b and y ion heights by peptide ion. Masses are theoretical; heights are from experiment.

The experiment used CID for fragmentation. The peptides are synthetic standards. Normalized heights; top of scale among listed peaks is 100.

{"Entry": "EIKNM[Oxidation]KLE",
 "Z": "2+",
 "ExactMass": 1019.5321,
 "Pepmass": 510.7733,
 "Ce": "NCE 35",
 "masses": [261.145, 389.239, 437.247, 446.252, 650.318, 760.402, 778.413],
 "heights": [17, 50, 50, 100, 33, 17, 17],
 "assignment": ["y2", "y3", "b7(2+)", "y7(2+)", "y5", "b6", "y6"]}

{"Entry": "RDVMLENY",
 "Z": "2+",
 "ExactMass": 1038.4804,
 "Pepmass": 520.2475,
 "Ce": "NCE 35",
 "masses": [182.081, 272.135, 296.124, 308.168, 371.204, 372.689, 425.167, 429.711, 502.244, 538.251, 615.328, 669.291, 744.371, 858.414],
 "heights": [42, 5, 61, 3, 11, 20, 46, 30, 64, 17, 96, 5, 100, 93],
 "assignment": ["y1", "b2", "y2", "b5(2+)", "b3", "b6(2+)", "y3", "b7(2+)", "b4", "y4", "b5", "y5", "b6", "b7"]}

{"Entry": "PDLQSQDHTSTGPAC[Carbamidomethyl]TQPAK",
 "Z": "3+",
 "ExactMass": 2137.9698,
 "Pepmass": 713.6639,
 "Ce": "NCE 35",
 "masses": [213.087, 218.150, 272.658, 315.203, 326.171, 436.718, 443.261, 454.230, 461.207, 465.229, 511.731, 515.753, 541.262, 544.309, 555.247, 559.269, 605.770, 609.793, 634.281, 669.320, 678.322, 682.807, 704.340, 718.326, 735.836, 775.377, 784.347, 798.341, 799.865, 843.381, 848.865, 872.429, 907.410, 912.894, 921.406, 929.451, 961.421, 963.952, 996.939, 1021.466, 1022.454, 1030.499, 1109.486, 1117.531, 1210.533, 1218.578, 1267.555, 1355.637],
 "heights": [13, 4, 3, 35, 17, 28, 4, 23, 17, 14, 30, 9, 13, 14, 10, 9, 14, 6, 32, 28, 41, 10, 70, 6, 17, 14, 22, 9, 9, 100, 4, 70, 17, 28, 16, 61, 6, 100, 10, 51, 19, 33, 6, 35, 6, 10, 10, 1],
 "assignment": ["b2", "y2", "y5(2+)", "y3", "b3", "y8(2+)", "y4", "b4", "b8(2+)", "y9(2+)", "b9(2+)", "y10(2+)", "b5", "y5", "b10(2+)", "y11(2+)", "b11(2+)", "y12(2+)", "b12(2+)", "b6", "y13(2+)", "b13(2+)", "y6", "b14(2+)", "y14(2+)", "y7", "b7", "b15(2+)", "y15(2+)", "y16(2+)", "b16(2+)", "y8", "y17(2+)", "b17(2+)", "b8", "y9", "b18(2+)", "y18(2+)", "b19(2+)", "y19(2+)", "b9", "y10", "b10", "y11", "b11", "y12", "b12", "y13"]}

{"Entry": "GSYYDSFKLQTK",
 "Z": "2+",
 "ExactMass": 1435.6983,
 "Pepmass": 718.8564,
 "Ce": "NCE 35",
 "masses": [248.160, 308.124, 376.219, 426.253, 471.187, 474.709, 483.766, 489.303, 565.298, 586.214, 617.398, 645.804, 646.830, 673.246, 690.346, 764.466, 820.315, 851.499, 948.410, 966.525, 1061.494, 1129.589, 1189.552, 1290.600, 1292.652],
 "heights": [13, 9, 10, 9, 7, 1, 7, 39, 61, 10, 27, 3, 74, 5, 16, 28, 14, 77, 17, 100, 32, 41, 35, 17, 4],
 "assignment": ["y2", "b3", "y3", "y7(2+)", "b4", "b8(2+)", "y8(2+)", "y4", "y9(2+)", "b5", "y5", "b11(2+)", "y10(2+)", "b6", "y11(2+)", "y6", "b7", "y7", "b8", "y8", "b9", "y9", "b10", "b11", "y10"]}

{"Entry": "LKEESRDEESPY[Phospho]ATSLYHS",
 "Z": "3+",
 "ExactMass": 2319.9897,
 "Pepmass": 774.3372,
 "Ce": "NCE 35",
 "masses": [242.186, 243.109, 260.132, 354.172, 371.229, 372.206, 406.172, 429.719, 494.241, 500.271, 511.205, 519.256, 558.762, 559.731, 587.304, 602.278, 603.247, 606.288, 650.804, 667.769, 707.336, 732.290, 743.405, 807.838, 858.362, 858.432, 867.854, 901.878, 911.370, 958.420, 975.891, 987.474, 1021.403, 1039.951, 1040.413, 1104.460, 1116.517, 1118.455, 1203.549, 1205.487, 1300.602],
 "heights": [2, 3, 1, 1, 4, 2, 3, 6, 6, 3, 3, 4, 13, 100, 6, 37, 39, 9, 11, 8, 15, 20, 65, 5, 2, 13, 2, 4, 11, 10, 8, 9, 9, 9, 41, 3, 12, 26, 25, 13, 9],
 "assignment": ["b2", "y2", "y4(2+)", "y6(2+)", "b3", "b6(2+)", "y3", "b7(2+)", "b8(2+)", "b4", "y8(2+)", "y4", "b9(2+)", "y9(2+)", "b5", "b10(2+)", "y10(2+)", "y5", "b11(2+)", "y11(2+)", "y6", "y12(2+)", "b6", "b13(2+)", "b14(2+)", "b7", "y14(2+)", "b15(2+)", "y15(2+)", "b16(2+)", "y16(2+)", "b8", "y8", "b17(2+)", "y17(2+)", "y18(2+)", "b9", "y9", "b10", "y10", "b11"]}

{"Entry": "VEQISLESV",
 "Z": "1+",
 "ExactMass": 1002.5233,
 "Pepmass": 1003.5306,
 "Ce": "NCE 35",
 "masses": [357.177, 470.261, 534.277, 557.293, 647.361, 670.377, 775.420, 799.420, 886.452, 904.462],
 "heights": [10, 10, 5, 11, 6, 33, 9, 100, 65, 1],
 "assignment": ["b3", "b4", "y5", "b5", "y6", "b6", "y7", "b7", "b8", "y8"]}

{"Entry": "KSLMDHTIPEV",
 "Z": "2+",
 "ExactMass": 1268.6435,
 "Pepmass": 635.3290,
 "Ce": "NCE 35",
 "masses": [247.129, 344.182, 356.676, 457.266, 460.259, 463.742, 471.223, 512.268, 527.766, 558.313, 571.282, 575.286, 576.790, 695.372, 712.345, 810.399, 813.392, 926.476, 1023.529, 1054.524, 1141.556],
 "heights": [1, 52, 2, 3, 2, 5, 1, 4, 2, 5, 5, 5, 26, 3, 4, 2, 5, 100, 1, 2, 4],
 "assignment": ["y2", "y3", "b6(2+)", "y4", "b4", "b8(2+)", "y8(2+)", "b9(2+)", "y9(2+)", "y5", "y10(2+)", "b5", "b10(2+)", "y6", "b6", "y7", "b7", "b8", "b9", "y9", "y10"]}